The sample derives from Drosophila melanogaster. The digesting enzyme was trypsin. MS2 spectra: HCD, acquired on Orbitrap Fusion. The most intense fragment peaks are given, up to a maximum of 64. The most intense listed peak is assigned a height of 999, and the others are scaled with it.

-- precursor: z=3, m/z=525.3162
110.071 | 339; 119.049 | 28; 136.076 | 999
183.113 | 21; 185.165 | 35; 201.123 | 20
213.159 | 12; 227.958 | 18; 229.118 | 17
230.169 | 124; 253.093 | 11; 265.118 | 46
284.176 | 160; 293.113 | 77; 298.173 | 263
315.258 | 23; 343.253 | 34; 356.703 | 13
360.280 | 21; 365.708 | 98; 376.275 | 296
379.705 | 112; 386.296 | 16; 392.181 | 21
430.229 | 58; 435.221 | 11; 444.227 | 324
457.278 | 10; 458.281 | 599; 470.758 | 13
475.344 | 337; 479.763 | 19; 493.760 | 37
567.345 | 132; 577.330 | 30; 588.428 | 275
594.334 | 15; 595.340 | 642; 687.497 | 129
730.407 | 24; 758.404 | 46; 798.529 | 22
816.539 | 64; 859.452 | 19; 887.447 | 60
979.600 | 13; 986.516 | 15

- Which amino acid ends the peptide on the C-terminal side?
  K = lysine.

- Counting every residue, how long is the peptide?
  A total of 9 residues.

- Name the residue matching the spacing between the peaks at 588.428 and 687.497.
  Here the gap is 99.069, a match for valine (V) with its residue mass of 99.068.

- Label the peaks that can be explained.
  110.071 (immonium H) | 136.076 (immonium Y) | 185.165 (internal-VL-CO) | 201.123 (internal-EV-CO) | 213.159 (internal-VL) | 229.118 (internal-EV) | 230.169 (intact tag) | 253.093 (internal-DH) | 265.118 (internal-YE-CO) | 293.113 (internal-YE) | 298.173 (b3^2+) | 315.258 (a1) | 343.253 (b1) | 376.275 (y1) | 379.705 (b4^2+) | 392.181 (internal-YEV) | 435.221 (b5-H2O^2+) | 444.227 (b5^2+) | 458.281 (b2) | 475.344 (y2) | 493.760 (b6^2+) | 567.345 (a3) | 577.330 (b3-H2O) | 588.428 (y3) | 595.340 (b3) | 687.497 (y4) | 730.407 (a4) | 758.404 (b4) | 798.529 (y5-H2O) | 816.539 (y5) | 859.452 (a5) | 887.447 (b5) | 979.600 (y6) | 986.516 (b6)

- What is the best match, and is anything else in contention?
  [+229.1629]-IDHYEVLVK[+229.1629]
Match probability: 0.99
Close rivals: nothing close

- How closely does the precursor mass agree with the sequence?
  The error is -0.9 ppm relative to the theoretical m/z of 525.3167.